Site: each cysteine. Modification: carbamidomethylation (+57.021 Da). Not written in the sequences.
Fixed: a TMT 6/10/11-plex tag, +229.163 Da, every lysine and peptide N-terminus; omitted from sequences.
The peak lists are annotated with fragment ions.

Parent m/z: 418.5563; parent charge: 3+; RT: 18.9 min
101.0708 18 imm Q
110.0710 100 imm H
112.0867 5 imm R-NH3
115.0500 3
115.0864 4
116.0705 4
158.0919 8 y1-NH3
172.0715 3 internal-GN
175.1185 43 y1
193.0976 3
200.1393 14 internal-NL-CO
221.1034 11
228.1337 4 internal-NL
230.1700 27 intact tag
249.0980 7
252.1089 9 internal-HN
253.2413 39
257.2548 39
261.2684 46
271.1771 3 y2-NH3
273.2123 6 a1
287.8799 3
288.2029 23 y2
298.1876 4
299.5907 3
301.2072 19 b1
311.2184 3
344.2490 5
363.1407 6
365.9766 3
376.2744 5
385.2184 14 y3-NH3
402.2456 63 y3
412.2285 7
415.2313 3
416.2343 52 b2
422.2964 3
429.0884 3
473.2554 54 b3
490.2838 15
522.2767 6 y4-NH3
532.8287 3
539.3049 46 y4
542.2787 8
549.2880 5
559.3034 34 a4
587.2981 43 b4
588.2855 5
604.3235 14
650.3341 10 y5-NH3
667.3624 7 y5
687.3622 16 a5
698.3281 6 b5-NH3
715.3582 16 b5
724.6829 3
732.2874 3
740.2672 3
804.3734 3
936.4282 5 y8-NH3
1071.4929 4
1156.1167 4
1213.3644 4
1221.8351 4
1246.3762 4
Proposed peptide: ADGNQHNLR
Assignment confidence: 0.99
Modified residues: only the fixed ones
Chemical formula: C48[13C]4H85N18[15N]O17
Precursor error: -0.4 ppm
Matched intensity: 70%
Backbone bonds with an ion: 8 of 8
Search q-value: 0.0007
Protein: Importin N-terminal domain-containing protein (MGAL_10B008018, A0A8B6EVV6)
Protein positions: 633-641
Protein's organism: Mytilus galloprovincialis
Neutral mass: 1252.647 Da

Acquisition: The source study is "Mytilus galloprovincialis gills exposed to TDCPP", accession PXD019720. The sample comes from Mytilus galloprovincialis. Mediterranean mussels were exposed for 7 and 28 days to seawater (control), an acetone solvent control, or 10 µg/L of the flame retardant TDCPP, and their gill proteomes were compared. Gill protein pools from the six treatments were labelled with TMT 6-plex, with one pool per treatment in each of three multiplexed experiments. Each experiment was split into eight high-pH reversed-phase fractions. Conditions of this sample: run type: fraction series; material: gills; mixed conditions: control, solvent control (acetone) and TDCPP 10 µg/L at 7 and 28 days; extract: high pH reversed-phase peptide fraction; fraction: fraction 1. Digest: trypsin. The data come from LTQ Orbitrap Elite.